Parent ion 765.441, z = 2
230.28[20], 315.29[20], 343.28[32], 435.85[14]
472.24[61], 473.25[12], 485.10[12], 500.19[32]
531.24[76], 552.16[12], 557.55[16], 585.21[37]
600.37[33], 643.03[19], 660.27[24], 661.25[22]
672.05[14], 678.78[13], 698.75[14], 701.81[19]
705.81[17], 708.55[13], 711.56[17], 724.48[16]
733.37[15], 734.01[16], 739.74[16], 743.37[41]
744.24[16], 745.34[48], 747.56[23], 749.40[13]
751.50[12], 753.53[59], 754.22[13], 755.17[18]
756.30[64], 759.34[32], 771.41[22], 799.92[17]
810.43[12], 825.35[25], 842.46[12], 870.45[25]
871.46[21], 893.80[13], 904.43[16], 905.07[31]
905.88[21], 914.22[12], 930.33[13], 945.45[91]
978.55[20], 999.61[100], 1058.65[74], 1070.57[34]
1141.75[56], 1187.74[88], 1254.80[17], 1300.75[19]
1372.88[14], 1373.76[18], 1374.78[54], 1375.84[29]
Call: (tmt)-IELGEVEAALTR - confident, 99%
PTMs: a TMT 6/10/11-plex tag on the N-terminus
Formula: C64[13C]4H117N16[15N]O22
Monoisotopic mass: 1528.8664 Da
Explained intensity: 53%
Bonds covered: 9 of 11
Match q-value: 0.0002
Annotation:
230.28[20] none, 315.29[20] a(1), 343.28[32] b(1), 435.85[14] none
472.24[61] b(2), 473.25[12] b(2) isotope, 485.10[12] none, 500.19[32] none
531.24[76] y(5), 552.16[12] none, 557.55[16] none, 585.21[37] b(3)
600.37[33] none, 643.03[19] none, 660.27[24] y(6), 661.25[22] none
672.05[14] none, 678.78[13] none, 698.75[14] none, 701.81[19] none
705.81[17] none, 708.55[13] none, 711.56[17] none, 724.48[16] none
733.37[15] none, 734.01[16] none, 739.74[16] none, 743.37[41] a(5)
744.24[16] none, 745.34[48] none, 747.56[23] none, 749.40[13] none
751.50[12] none, 753.53[59] b(5)-H2O, 754.22[13] none, 755.17[18] none
756.30[64] precursor-H2O++, 759.34[32] y(7), 771.41[22] b(5), 799.92[17] none
810.43[12] none, 825.35[25] none, 842.46[12] none, 870.45[25] b(6)
871.46[21] none, 893.80[13] none, 904.43[16] none, 905.07[31] none
905.88[21] none, 914.22[12] none, 930.33[13] none, 945.45[91] y(9)
978.55[20] none, 999.61[100] b(7), 1058.65[74] y(10), 1070.57[34] b(8)
1141.75[56] b(9), 1187.74[88] y(11), 1254.80[17] b(10), 1300.75[19] none
1372.88[14] none, 1373.76[18] none, 1374.78[54] none, 1375.84[29] none

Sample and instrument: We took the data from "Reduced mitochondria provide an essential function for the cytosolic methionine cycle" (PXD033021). Sample origin: Paratrimastix pyriformis. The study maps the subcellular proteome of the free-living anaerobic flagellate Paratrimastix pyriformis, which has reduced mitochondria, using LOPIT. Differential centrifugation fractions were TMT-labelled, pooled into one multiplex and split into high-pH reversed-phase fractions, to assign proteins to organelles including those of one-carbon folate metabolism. The sample: material: cells; tmt channels: differential centrifugation subcellular fractions (LOPIT). Protease used: trypsin. The mass spectrometer used was Orbitrap Fusion, with CID as the fragmentation method. Expect fragment mass errors of up to 0.5 m/z.